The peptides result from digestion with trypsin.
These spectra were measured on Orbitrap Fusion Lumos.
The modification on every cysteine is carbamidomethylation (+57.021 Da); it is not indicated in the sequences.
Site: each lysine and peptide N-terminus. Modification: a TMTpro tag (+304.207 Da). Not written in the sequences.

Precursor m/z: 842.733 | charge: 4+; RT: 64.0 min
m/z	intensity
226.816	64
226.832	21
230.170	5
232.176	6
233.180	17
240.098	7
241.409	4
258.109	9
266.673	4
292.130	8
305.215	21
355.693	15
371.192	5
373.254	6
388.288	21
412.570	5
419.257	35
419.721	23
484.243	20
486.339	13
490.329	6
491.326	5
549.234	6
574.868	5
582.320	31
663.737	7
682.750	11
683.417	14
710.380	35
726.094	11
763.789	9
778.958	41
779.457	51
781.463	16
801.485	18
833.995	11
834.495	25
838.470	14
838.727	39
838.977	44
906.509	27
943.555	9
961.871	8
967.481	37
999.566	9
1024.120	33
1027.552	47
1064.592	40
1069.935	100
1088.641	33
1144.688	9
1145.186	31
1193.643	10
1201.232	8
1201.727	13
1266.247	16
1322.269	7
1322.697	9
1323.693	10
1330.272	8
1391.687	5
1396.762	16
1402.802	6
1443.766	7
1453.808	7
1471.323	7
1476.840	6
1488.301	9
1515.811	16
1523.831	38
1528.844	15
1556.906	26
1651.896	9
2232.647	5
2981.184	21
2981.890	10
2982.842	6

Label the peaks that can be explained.
305.22 [intact tag]; 371.19 [int QEL]; 373.25 [y3]; 419.26 [b1]; 486.34 [y4]; 549.23 [int YQQE]; 582.32 [b2]; 663.74 [y12³⁺]; 682.75 [y13³⁺]; 710.38 [b3]; 778.96 [y11²⁺]; 779.46 [y11²⁺ 13C]; 838.47 [precursor-NH3⁴⁺]; 838.73 [precursor-NH3⁴⁺ 13C]; 838.98 [precursor-NH3⁴⁺ 13C2]; 906.51 [b10²⁺]; 967.48 [b5]; 1027.55 [y9]; 1144.69 [y15²⁺]; 1193.64 [b7]; 1201.23 [y16²⁺]; 1201.73 [y16²⁺ 13C]; 1322.70 [b8]; 1323.69 [b8 13C]; 1556.91 [y11]

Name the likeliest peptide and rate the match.
NYQQELLEGKPKPNNSELVVR - 0.99

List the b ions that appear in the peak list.
b1, b2, b3, b5, b7, b8 and b10.

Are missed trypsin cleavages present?
There are none.

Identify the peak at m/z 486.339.
m/z 486.339 corresponds to y4, i.e. the last 4 residues (LVVR), charge 1+.